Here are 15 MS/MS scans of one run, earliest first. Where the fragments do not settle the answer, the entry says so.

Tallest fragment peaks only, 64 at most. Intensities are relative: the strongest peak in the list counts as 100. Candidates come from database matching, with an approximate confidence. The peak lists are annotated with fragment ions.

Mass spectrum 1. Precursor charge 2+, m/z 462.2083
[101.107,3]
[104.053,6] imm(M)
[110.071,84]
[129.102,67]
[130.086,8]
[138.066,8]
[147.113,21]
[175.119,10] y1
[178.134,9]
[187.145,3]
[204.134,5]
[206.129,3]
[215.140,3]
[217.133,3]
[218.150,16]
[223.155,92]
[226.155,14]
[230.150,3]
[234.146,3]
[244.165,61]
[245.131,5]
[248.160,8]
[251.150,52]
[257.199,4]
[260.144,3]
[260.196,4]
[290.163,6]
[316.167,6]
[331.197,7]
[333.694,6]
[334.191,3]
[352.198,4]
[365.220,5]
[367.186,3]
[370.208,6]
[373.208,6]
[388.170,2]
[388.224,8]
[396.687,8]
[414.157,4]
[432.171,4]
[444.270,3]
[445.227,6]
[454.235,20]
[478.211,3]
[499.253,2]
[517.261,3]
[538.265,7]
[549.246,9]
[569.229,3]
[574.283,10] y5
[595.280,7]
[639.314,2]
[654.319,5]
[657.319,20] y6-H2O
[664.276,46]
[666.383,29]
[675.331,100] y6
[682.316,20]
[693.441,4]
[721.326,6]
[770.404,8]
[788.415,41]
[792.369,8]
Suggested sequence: TM[Oxidation]TMPNGR (prob. 0.90)
Theoretical neutral mass: 922.4001 Da
Intensity explained: 16%
Backbone bonds with an ion: 3 of 7

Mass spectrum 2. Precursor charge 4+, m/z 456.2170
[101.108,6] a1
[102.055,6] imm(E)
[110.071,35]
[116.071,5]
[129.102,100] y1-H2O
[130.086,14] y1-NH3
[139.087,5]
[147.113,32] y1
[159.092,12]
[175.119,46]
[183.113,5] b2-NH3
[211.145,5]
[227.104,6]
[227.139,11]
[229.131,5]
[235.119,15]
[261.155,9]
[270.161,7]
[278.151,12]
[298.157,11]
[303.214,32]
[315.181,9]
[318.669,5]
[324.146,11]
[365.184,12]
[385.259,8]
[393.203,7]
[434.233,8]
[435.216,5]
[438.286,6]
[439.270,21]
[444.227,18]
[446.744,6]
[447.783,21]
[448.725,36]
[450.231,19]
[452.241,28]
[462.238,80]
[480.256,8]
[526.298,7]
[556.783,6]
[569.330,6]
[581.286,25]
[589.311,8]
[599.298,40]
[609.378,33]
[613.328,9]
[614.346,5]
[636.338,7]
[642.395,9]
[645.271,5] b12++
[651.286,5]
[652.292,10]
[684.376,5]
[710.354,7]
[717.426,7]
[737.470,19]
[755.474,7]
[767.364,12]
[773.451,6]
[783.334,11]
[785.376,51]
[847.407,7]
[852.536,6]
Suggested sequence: KAASAEDRDDDDSSVIK (prob. 0.60)

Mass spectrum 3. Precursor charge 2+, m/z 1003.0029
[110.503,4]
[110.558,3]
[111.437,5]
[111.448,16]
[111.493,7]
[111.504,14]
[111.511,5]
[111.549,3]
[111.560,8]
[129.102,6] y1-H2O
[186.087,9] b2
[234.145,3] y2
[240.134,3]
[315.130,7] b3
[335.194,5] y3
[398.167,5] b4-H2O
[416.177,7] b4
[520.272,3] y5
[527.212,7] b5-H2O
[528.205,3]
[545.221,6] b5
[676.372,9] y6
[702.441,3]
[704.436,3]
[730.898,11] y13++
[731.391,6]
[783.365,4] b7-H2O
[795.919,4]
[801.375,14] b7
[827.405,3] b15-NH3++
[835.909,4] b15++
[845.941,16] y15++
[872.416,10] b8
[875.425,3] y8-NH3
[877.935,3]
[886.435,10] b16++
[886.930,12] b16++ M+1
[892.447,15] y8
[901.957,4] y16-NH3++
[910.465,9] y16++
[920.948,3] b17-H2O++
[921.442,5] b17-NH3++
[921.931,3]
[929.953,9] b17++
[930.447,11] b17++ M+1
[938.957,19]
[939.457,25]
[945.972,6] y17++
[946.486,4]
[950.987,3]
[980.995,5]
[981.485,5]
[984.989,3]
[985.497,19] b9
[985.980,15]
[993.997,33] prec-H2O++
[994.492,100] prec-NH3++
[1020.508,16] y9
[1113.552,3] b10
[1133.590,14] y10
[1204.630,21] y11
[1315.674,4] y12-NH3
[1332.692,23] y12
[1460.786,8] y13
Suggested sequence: NAETEKQALQSERNATSK (prob. 0.99)
Theoretical neutral mass: 2003.9872 Da
Intensity explained: 73%
Backbone bonds with an ion: 15 of 17

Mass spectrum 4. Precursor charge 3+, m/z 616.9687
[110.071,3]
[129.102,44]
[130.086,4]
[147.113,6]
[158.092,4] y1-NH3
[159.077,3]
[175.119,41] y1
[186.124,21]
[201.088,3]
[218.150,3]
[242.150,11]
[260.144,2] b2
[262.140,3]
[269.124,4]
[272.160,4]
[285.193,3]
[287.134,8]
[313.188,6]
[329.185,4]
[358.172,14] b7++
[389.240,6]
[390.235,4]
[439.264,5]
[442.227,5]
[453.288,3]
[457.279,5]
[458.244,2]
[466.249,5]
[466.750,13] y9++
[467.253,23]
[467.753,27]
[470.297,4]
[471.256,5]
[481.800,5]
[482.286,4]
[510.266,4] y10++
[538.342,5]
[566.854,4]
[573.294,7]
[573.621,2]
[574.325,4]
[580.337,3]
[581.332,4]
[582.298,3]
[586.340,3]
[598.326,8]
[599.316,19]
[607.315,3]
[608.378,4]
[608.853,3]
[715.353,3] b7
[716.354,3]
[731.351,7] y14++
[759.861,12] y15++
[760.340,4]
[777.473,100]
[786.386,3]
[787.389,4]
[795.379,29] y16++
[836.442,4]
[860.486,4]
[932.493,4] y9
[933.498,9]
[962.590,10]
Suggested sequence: MKAGPTEDSIARGDASSR (prob. 0.90)
Theoretical neutral mass: 1847.8796 Da
Intensity explained: 23%
Backbone bonds with an ion: 7 of 17
Likely co-fragmented peptide: TGLGKPVVHAVR, 2+, precursor 617.38. Ions: b2 159.077, b3 272.160, b4 329.185, b5 457.279, y4 482.286, y7 777.473, y9 962.590

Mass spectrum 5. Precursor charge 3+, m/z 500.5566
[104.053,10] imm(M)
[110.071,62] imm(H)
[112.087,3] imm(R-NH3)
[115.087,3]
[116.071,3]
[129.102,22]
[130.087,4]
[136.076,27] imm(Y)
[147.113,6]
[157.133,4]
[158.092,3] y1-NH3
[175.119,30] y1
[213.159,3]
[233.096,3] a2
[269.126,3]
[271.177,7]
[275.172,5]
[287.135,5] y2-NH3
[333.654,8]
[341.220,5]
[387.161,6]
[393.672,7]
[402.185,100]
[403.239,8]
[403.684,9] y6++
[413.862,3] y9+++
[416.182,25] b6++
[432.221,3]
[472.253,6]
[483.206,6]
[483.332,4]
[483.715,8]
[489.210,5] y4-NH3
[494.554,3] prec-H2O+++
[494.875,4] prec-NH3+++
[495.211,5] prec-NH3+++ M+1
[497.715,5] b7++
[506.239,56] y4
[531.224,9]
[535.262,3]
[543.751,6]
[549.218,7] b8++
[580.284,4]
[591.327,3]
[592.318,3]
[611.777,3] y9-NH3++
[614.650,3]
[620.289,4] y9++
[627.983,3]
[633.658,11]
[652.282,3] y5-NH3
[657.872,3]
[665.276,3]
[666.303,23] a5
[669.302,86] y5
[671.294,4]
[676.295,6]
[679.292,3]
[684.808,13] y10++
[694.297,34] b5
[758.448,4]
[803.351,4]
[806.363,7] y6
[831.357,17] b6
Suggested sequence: MERNYHYCVER (prob. 0.99)
Theoretical neutral mass: 1498.6446 Da
Intensity explained: 61%
Backbone bonds with an ion: 7 of 10

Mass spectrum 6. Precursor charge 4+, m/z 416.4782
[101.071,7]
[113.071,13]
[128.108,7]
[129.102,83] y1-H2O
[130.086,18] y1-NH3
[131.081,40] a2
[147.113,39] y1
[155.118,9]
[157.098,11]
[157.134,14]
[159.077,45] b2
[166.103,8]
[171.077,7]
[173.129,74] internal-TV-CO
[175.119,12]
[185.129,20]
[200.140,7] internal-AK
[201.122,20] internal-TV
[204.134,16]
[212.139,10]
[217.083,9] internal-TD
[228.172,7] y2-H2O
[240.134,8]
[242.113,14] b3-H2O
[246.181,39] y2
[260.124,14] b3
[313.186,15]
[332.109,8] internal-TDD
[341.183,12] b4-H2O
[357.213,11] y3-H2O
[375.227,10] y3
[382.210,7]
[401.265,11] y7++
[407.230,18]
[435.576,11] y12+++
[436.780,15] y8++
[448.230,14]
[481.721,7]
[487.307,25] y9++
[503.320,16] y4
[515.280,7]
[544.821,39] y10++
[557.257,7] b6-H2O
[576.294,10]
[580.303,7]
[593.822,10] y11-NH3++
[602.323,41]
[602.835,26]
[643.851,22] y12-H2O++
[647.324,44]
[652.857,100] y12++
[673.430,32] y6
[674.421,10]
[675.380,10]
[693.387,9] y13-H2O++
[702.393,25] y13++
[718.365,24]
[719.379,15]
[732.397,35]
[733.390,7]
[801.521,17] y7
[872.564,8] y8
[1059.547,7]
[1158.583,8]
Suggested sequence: TGTVTDDTAKAVKEVK (prob. 0.99)
Theoretical neutral mass: 1661.8836 Da
Intensity explained: 64%
Backbone bonds with an ion: 12 of 15

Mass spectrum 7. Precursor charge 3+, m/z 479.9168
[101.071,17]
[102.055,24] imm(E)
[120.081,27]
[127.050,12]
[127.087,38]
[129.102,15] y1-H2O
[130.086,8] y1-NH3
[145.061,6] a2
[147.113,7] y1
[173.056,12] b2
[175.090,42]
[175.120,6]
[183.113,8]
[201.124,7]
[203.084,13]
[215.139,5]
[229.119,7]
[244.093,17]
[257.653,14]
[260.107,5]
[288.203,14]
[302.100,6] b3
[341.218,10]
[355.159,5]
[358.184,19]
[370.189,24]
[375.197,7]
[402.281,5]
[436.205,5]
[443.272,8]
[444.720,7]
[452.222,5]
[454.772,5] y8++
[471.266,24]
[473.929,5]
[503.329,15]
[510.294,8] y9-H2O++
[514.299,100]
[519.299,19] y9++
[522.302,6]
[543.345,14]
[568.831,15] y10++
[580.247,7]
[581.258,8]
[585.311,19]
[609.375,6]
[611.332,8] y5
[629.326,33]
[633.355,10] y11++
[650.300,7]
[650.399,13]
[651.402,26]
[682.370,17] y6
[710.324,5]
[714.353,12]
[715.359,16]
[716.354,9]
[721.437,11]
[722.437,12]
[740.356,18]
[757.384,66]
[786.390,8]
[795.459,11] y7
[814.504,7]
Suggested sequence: GDEVEIIAGRNHK (prob. 0.90)
Theoretical neutral mass: 1436.7372 Da
Intensity explained: 18%
Backbone bonds with an ion: 8 of 12
Likely co-fragmented peptide: RGSGINEAFTVRK, 3+, precursor 478.93. Ions: b4 358.184, y3 402.281, b5 471.266, y4 503.329, b6 585.311, y5 650.399, b7 714.353, y6 721.437

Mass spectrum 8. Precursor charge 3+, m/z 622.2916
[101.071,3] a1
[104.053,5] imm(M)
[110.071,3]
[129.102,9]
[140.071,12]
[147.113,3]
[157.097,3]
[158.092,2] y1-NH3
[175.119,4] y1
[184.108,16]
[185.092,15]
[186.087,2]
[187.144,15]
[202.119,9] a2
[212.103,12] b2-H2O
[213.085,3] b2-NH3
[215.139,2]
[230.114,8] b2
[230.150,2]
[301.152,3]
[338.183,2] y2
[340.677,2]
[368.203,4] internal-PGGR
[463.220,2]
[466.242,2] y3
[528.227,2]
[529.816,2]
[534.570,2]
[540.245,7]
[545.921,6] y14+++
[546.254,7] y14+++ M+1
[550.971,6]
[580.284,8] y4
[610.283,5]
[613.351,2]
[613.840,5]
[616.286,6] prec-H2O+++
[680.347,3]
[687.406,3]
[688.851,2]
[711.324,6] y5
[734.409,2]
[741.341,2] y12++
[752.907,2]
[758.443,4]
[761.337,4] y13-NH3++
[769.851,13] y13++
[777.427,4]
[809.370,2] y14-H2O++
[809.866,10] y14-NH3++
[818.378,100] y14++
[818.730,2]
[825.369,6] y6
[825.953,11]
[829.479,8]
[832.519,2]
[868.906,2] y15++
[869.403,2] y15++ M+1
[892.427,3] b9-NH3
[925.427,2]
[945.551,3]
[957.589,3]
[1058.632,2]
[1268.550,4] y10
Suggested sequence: QTPGGRPTNMNMNQYR (prob. 0.99)
Theoretical neutral mass: 1863.8468 Da
Intensity explained: 58%
Backbone bonds with an ion: 11 of 15

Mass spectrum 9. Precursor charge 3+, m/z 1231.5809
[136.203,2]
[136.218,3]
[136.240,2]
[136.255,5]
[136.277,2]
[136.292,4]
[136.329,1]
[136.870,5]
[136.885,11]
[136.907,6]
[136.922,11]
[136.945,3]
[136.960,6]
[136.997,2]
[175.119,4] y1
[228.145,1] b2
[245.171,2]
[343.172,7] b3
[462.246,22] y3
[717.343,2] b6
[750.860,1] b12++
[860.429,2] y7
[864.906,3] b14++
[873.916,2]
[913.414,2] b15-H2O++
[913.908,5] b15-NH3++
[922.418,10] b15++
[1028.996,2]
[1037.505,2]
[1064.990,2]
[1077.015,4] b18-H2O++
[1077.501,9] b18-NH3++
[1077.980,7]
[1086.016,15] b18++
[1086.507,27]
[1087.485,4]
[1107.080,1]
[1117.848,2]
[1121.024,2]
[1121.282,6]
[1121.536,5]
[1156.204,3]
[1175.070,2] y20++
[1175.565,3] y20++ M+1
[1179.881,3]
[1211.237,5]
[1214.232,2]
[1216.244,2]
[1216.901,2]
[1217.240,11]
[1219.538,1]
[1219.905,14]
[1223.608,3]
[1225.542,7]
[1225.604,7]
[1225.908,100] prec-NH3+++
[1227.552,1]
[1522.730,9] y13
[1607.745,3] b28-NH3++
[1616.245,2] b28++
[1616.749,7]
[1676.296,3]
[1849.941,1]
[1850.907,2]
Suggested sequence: ARDMSRPTHYERNNDIVDLGSNQYPSVDWTR (prob. 0.90)
Theoretical neutral mass: 3691.7186 Da
Intensity explained: 50%
Backbone bonds with an ion: 11 of 30

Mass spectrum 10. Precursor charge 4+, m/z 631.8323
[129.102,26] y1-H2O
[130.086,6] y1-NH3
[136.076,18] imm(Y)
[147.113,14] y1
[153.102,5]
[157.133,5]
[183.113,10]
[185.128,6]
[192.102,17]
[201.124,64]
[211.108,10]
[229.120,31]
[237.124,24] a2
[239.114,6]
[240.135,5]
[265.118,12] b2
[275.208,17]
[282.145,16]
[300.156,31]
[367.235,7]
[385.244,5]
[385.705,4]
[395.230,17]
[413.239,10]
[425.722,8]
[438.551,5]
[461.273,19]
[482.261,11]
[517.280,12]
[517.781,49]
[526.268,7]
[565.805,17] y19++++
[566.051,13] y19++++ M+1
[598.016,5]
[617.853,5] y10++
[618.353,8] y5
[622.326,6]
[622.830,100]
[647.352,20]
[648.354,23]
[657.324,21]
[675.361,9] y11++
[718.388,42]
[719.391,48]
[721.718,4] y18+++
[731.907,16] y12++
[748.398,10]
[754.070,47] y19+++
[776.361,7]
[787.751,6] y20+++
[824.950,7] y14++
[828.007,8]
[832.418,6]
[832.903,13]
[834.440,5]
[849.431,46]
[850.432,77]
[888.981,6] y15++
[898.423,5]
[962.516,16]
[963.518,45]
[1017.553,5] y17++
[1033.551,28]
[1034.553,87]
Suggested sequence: YTPEEKQSVLDFIAERKTQNK (prob. 0.99)
Theoretical neutral mass: 2523.2969 Da
Intensity explained: 20%
Backbone bonds with an ion: 11 of 20
Likely co-fragmented peptide: EVALMAWGEKK, 2+, precursor 631.34. Ions: b2 229.120, y2 275.208, b3 300.156, b4 413.239, y4 461.273, y5 647.352, y6 718.388, y7 849.431, y8 962.516, y9 1033.551

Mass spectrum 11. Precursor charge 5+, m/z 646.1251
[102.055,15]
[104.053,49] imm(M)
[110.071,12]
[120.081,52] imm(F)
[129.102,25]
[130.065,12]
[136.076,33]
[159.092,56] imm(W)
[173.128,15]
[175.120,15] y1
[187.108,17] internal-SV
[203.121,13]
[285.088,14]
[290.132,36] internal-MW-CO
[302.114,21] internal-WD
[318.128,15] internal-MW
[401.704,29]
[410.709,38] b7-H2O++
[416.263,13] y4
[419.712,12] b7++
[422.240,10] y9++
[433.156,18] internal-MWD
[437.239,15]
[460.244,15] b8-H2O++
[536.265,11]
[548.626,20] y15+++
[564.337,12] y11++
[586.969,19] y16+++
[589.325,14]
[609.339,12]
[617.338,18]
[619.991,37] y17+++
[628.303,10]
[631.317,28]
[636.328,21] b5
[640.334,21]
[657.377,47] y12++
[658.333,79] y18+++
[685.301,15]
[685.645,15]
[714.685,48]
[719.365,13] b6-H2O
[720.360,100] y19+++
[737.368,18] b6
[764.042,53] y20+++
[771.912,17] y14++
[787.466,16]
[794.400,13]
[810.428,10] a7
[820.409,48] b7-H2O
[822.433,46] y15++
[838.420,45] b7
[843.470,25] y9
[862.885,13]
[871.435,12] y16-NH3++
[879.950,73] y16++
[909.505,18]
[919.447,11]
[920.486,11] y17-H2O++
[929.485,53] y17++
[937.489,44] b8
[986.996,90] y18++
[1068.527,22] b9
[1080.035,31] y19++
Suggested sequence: QRFGFTTVMWDVDTNDWRKPGSSVVAAR (prob. 0.98)
Theoretical neutral mass: 3225.5778 Da
Intensity explained: 75%
Backbone bonds with an ion: 15 of 27

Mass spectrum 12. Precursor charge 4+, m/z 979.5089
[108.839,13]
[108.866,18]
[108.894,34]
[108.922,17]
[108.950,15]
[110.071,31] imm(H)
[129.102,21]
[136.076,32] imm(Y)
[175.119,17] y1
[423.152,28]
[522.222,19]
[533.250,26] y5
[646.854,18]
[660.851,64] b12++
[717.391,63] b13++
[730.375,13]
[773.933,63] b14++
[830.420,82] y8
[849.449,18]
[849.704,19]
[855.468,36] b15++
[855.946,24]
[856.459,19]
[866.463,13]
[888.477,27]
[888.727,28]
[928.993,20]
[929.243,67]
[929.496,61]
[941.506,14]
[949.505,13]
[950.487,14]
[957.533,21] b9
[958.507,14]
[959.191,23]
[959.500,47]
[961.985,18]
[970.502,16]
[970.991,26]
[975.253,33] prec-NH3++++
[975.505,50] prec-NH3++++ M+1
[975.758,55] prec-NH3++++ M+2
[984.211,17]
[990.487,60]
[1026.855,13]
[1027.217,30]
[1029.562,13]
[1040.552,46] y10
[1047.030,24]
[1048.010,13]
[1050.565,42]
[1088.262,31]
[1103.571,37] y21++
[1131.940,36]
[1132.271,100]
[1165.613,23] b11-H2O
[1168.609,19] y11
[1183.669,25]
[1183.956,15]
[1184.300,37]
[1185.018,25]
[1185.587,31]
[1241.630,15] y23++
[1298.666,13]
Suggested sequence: GLIRETSLSPEHLIYPVFVHEGTGNQPIPSLPGCTR (prob. 0.90)
Theoretical neutral mass: 3914.0149 Da
Intensity explained: 37%
Backbone bonds with an ion: 10 of 35

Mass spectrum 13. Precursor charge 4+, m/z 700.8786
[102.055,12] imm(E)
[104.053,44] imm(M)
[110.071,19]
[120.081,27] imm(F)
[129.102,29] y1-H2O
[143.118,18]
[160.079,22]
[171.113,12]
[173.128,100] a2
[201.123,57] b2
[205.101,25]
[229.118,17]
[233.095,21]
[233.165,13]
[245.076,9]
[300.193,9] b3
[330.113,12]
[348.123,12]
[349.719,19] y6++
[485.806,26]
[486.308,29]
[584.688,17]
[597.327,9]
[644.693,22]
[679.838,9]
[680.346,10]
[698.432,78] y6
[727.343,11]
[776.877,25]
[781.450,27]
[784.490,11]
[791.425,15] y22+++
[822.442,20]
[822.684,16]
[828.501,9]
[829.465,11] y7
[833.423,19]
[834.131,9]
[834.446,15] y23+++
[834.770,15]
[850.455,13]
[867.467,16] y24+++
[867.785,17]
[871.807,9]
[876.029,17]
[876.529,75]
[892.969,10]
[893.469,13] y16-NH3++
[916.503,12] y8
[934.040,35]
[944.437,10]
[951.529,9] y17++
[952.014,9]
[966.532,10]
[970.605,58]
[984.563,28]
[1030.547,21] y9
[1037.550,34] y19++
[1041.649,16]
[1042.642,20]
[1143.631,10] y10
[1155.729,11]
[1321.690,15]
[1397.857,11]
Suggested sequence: SIVEANIGDVGRFAEVLNSMPAVRQK (prob. 0.90)
Theoretical neutral mass: 2799.4701 Da
Intensity explained: 39%
Backbone bonds with an ion: 10 of 25
Likely co-fragmented peptide: MTDPSAVLELAPGSILRLSK, 3+, precursor 700.06. Ions: b2 233.095, b3 348.123, b9 944.437, y9 970.605, y10 1041.649

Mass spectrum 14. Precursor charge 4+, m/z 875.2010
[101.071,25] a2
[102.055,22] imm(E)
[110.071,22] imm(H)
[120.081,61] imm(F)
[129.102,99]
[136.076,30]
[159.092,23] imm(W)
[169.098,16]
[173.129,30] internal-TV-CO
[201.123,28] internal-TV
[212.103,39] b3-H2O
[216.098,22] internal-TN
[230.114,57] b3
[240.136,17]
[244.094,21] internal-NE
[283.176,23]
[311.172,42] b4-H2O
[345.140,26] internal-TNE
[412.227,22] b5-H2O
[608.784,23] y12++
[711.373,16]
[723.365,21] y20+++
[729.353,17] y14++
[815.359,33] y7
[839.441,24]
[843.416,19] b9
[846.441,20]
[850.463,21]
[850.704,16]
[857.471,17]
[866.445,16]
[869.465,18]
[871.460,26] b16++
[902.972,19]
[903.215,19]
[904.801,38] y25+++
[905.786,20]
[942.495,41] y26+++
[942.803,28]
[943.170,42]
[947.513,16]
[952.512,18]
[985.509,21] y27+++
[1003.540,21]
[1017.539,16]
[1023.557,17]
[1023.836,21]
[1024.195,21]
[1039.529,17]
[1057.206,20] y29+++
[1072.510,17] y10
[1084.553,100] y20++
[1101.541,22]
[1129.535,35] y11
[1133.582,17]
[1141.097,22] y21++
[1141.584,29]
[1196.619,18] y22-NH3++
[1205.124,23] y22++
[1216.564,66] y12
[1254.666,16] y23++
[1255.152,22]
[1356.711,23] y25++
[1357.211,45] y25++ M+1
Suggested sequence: GATVTNELGFVQLPWKALDQISGGSISHEEGTR (prob. 0.99)
Theoretical neutral mass: 3496.7587 Da
Intensity explained: 60%
Backbone bonds with an ion: 16 of 32

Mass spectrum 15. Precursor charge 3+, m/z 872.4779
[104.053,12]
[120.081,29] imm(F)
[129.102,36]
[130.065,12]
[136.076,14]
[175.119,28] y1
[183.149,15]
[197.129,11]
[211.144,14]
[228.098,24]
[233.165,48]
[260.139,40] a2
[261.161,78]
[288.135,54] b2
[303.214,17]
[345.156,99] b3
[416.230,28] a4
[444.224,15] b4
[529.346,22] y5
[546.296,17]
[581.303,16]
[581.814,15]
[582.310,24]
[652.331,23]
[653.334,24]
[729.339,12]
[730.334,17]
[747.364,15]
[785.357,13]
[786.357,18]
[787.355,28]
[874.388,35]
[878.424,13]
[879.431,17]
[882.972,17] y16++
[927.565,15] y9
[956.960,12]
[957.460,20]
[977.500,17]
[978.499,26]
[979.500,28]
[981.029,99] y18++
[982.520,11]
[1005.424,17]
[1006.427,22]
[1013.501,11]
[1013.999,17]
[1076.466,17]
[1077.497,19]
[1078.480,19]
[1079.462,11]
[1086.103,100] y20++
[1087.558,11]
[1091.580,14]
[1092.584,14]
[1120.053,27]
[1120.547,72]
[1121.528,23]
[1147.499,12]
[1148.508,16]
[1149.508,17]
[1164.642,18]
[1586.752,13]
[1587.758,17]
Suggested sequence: TWGVPLPVFFDENGKAVLDAALVR selected as M+1 (prob. 0.90)
Theoretical neutral mass: 2613.3955 Da
Intensity explained: 34%
Backbone bonds with an ion: 8 of 23

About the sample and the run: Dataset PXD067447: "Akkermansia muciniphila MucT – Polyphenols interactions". Organism of origin: Akkermansia muciniphila ATCC BAA-835. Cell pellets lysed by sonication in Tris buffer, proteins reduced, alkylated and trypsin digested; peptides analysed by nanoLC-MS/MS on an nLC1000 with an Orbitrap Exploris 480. Sample details: strain: MucT (ATCC BAA-835); material: cells; medium: basal medium; treatment: vehicle control; time: 21 h. The protein sample was treated with trypsin for digestion. Which instrument and fragmentation? Orbitrap Exploris 480 and HCD.